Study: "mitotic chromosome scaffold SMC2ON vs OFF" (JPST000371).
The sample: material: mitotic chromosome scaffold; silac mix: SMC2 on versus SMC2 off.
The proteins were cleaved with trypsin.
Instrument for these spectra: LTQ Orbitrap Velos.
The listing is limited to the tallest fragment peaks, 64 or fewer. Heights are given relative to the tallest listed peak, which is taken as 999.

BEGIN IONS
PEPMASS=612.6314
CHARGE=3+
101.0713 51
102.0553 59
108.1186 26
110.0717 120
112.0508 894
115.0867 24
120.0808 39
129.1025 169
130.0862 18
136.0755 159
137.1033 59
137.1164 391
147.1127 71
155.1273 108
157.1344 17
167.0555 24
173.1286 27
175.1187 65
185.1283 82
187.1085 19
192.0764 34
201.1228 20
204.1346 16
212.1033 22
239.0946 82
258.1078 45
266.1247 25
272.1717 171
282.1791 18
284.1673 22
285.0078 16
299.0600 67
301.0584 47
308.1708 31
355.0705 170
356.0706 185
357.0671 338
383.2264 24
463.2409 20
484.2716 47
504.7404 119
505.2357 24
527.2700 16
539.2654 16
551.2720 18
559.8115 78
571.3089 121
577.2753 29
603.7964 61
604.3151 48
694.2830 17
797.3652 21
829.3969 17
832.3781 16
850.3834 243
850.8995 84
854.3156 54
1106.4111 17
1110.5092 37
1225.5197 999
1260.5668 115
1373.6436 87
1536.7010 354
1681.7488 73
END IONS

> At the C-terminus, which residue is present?
Residue: lysine (K).

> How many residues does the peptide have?
Residues: 15.

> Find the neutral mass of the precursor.
The value is 1834.872 Da, the product of (m/z − 1.00728) and 3.

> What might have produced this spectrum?
- K(+8)YYLHDDR(+10)EGEGAEK(+8) - 99%

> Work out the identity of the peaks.
102.0553 -> imm(E), 110.0717 -> imm(H), 136.0755 -> imm(Y), 137.1164 -> y1-H2O, 155.1273 -> y1, 258.1078 -> int EGA, 284.1673 -> y2, 463.2409 -> b3, 504.7404 -> y9^2+, 577.2753 -> int YYLH, 832.3781 -> b14-H2O^2+, 850.3834 -> y14^2+, 1260.5668 -> y11, 1373.6436 -> y12, 1536.7010 -> y13, 1681.7488 -> b14

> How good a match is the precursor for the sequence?
The calculated m/z equals 612.6305; accordingly, the error equals +1.5 ppm.

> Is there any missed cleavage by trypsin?
The peptide contains none.

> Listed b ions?
b3 and b14.